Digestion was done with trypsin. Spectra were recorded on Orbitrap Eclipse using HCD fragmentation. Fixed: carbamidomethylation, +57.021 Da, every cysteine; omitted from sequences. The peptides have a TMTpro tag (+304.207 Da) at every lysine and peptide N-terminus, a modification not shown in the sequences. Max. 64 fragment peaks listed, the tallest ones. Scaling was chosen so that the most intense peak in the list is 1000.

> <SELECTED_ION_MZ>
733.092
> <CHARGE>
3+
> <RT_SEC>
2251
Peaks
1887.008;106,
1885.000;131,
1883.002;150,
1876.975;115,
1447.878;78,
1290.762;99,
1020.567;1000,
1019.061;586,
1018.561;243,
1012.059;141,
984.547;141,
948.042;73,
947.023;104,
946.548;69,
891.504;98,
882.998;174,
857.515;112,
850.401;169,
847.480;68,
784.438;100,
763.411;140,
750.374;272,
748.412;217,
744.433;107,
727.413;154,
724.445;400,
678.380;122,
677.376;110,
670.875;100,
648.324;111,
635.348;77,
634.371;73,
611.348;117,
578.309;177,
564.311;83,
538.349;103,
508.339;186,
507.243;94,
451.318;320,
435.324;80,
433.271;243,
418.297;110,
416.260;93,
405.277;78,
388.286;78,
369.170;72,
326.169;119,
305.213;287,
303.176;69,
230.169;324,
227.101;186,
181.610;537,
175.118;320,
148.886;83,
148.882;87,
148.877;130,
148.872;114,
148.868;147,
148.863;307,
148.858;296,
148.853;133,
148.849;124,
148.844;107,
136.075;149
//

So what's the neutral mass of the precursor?
The value is 2196.254 Da, the product of (m/z − 1.00728) and 3.

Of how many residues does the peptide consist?
Number of residues: 14.

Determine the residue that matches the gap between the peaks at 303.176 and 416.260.
For a gap of 113.084, the match is leucine or isoleucine (L/I), with residue mass 113.084.

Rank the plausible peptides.
* QMADTGKLNTLLQR - 0.99

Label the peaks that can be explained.
y(1) (175.118), y(2) (303.176), cleaved tag (305.213), a(1) (405.277), y(3) (416.260), b(1) (433.271), b(2) (564.311), b(3) (635.348), b(7)^2 (670.875), y(10)^2 (724.445), b(8)^2 (727.413), y(6) (744.433), b(4) (750.374), b(9)^2 (784.438), y(7) (857.515), y(13)^2 (882.998), b(11)^2 (891.504), b(12)^2 (948.042), y(10) (1447.878)

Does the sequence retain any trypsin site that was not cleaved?
1, namely after K7.

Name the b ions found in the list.
b1, b2, b3, b4, b7, b8, b9, b11 and b12.

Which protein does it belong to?
Heterogeneous nuclear ribonucleoprotein U (HNRNPU, Q00839), residues 545 to 558.

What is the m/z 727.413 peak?
Peak m/z 727.413 -> b(8)^2: the first 8 residues (QMADTGKL), charge 2+.